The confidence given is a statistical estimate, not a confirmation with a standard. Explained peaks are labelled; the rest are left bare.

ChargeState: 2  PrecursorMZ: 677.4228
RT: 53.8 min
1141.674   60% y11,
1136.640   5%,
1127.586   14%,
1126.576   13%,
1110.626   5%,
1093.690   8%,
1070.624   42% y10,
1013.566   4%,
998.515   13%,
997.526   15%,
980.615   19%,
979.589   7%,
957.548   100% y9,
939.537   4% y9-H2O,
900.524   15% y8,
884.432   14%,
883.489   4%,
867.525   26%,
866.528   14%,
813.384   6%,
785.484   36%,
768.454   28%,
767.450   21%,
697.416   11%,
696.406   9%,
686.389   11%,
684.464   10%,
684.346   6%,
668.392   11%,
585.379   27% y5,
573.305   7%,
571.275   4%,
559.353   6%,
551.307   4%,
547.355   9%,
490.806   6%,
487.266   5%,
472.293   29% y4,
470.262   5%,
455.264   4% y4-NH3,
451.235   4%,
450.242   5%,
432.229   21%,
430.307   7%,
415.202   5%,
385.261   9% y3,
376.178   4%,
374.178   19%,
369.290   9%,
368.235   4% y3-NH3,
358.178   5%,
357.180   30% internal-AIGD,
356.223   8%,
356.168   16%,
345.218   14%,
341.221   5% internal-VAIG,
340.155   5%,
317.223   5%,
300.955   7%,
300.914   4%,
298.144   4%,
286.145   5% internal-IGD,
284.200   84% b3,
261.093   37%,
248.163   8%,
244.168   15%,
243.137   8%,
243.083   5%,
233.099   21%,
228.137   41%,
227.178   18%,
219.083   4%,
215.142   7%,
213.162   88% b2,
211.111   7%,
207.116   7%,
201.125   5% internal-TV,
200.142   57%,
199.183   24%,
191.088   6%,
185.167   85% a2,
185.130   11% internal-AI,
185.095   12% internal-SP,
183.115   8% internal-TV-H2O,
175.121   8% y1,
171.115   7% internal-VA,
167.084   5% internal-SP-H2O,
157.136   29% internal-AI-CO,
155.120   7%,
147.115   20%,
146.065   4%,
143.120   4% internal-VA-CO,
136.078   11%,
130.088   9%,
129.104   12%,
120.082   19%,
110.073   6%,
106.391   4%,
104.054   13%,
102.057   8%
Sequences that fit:
#1 IVAIGDTVISPIR - probable
Chemical formula: C61H108N16O18 | Precursor mass error: +20.9 ppm | Bonds covered: 8 of 12 | Neutral mass: 1352.831 Da | Residues the ladder does not order: I1-V2, D6-V8, P11-I12

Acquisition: The sample: material: bacterial cells; medium: meat simulation medium; time: exponential growth phase. The digest was prepared with trypsin. Spectra from Q Exactive HF-X, fragmentation method HCD.